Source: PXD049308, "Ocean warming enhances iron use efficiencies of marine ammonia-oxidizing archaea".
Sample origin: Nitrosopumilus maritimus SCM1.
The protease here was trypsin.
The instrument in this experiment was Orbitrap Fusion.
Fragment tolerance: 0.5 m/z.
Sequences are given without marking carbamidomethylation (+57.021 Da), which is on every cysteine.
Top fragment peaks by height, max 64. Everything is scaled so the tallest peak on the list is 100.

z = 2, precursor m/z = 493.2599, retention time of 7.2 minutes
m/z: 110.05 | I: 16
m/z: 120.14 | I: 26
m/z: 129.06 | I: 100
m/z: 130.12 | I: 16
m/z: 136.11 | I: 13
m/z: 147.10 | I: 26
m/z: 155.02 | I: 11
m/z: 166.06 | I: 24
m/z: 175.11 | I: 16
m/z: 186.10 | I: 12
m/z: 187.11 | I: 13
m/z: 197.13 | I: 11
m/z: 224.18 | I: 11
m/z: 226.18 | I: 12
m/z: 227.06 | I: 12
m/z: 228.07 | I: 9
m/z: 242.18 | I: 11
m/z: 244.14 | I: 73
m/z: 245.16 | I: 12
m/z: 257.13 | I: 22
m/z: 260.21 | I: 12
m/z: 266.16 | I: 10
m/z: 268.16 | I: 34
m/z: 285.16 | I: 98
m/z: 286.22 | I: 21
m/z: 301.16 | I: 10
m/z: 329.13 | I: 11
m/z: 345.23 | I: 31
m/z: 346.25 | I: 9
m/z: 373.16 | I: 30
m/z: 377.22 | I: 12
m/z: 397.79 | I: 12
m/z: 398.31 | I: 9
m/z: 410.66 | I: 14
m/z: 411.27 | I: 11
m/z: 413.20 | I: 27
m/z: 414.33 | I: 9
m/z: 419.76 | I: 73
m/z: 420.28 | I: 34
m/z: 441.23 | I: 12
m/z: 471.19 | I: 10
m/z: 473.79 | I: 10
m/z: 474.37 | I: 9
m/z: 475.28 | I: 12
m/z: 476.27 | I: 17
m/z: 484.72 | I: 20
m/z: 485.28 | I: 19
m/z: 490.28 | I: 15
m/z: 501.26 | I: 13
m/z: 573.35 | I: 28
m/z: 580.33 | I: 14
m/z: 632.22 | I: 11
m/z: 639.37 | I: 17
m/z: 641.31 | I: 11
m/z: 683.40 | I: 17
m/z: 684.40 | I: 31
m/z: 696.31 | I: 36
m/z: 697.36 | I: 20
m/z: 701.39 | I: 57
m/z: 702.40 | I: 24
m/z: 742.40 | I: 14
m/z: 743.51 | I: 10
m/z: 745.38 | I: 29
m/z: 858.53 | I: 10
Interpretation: FHQLDTPK
Confidence: 99%
Modifications: none
Molecular formula: C45H68N12O13
Matched intensity: 49%
Bond coverage: 6 of 7
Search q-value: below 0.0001
Source protein: Histidine kinase (Nmar_0920, A9A2A5)
Position in protein: 456-463
Measured neutral mass: 984.505 Da
Assignments:
110.05 imm H
129.06 y1-H2O+
147.10 y1+
226.18 y2-H2O+
244.14 y2+
257.13 a2+
285.16 b2+
345.23 y3+
413.20 b3+
414.33 b3+ isotope
419.76 y7++
573.35 y5+
641.31 b5+
683.40 y6-H2O+
684.40 y6-NH3+
701.39 y6+
702.40 y6+ isotope
742.40 b6+